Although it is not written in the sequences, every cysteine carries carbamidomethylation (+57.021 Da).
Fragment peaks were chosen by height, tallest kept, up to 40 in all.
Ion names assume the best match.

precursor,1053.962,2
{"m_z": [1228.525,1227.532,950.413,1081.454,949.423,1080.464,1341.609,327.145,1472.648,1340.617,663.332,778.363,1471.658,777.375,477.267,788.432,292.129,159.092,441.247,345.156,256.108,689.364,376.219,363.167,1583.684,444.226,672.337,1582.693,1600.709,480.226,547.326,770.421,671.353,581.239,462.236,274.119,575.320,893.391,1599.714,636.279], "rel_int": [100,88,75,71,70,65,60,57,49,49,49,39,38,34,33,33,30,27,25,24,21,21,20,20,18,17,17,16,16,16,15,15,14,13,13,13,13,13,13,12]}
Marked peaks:
mz,ion
376.219,y4
477.267,y5 +T
663.332,y7 +GE
777.375,y8 +N
949.423,y10 +GD
1080.464,y11 +M
1227.532,y12 +F
1340.617,y13 +L
1471.658,y14 +M
1599.714,y15 +Q
274.119,b2 +WS
345.156,b3 +A
636.279,b5 +YQ
1582.693,y15-NH3
256.108,b2-H2O
327.145,b3-H2O
292.129,int. YQ
363.167,int. AYQ
159.092,W immonium
1228.525,y12 M+1
1341.609,y13 M+1
1583.684,y15-NH3 M+1
1600.709,y15 M+1
Rank 1: WSAYQMLFMGDNGETSAAK 99%
Theoretical neutral mass: 2105.9187 Da; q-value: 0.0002; Protein: Outer membrane protein (PBR_0331, D8DXY2); Location: 264-282; Precursor neutral mass: 2105.909 Da

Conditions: Derived from Segatella baroniae B14. Prevotella bryantii B14 was grown anaerobically with or without monensin (ethanol vehicle control) and sampled over 72 h for label-free proteomics. The design compares monensin-treated and control cultures across time points, with triplicate cultures. Sample details: strain: B14; material: cells; medium: M2-B. The proteins underwent trypsin digestion. Measured on Q Exactive HF (HCD).